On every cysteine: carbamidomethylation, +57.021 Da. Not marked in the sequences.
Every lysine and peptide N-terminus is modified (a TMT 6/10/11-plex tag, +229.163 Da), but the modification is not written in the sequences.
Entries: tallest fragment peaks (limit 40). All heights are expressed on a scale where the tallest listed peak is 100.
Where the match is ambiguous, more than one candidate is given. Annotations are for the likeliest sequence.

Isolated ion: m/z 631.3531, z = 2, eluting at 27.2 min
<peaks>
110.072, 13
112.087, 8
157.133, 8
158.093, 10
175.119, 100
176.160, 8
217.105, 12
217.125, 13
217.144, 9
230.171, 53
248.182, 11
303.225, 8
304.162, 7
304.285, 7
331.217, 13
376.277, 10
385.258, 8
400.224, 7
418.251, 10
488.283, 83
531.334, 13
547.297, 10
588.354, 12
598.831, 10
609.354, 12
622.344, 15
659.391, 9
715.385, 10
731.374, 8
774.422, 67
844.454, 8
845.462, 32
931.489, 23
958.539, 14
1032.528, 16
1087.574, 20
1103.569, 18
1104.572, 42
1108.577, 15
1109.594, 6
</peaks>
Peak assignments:
175.119	y1 +R
304.162	y2 +E
488.283	y4 +AL
731.374	y7 +GAD
844.454	y8 +L
931.489	y9 +S
331.217	b1 +T
418.251	b2 +S
531.334	b3 +L
588.354	b4 +G
659.391	b5 +A
774.422	b6 +D
845.462	b7 +A
958.539	b8 +L
1087.574	b9 +E
158.093	y1-NH3
400.224	y3-NH3
303.225	a1
622.344	prec-H2O 2+
112.087	imm(R-NH3)
230.171	intact tag
Best match: TSLGADALER - high
Chemical formula: C50[13C]4H93N14[15N]O19; Monoisotopic mass: 1260.6877 Da; Precursor error: +3.1 ppm; Explained intensity: 69%; Cleavages seen: 9 of 9; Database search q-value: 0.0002; Protein match: Protein mono-ADP-ribosyltransferase PARP12 (Parp12, A6IET7); Protein positions: 33-42; Measured neutral mass: 1260.692 Da

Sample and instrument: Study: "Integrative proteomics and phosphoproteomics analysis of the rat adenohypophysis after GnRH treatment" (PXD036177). The sample material stems from Rattus norvegicus. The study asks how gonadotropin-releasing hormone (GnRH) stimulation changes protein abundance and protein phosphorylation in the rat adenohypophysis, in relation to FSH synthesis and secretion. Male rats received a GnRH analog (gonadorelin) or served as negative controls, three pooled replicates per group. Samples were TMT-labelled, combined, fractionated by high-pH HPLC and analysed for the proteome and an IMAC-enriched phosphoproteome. The sample: material: adenohypophysis; multiplexed conditions: negative control and GnRH (gonadorelin) treated. The peptides result from digestion with trypsin. Instrument = Q Exactive HF; fragmentation = HCD.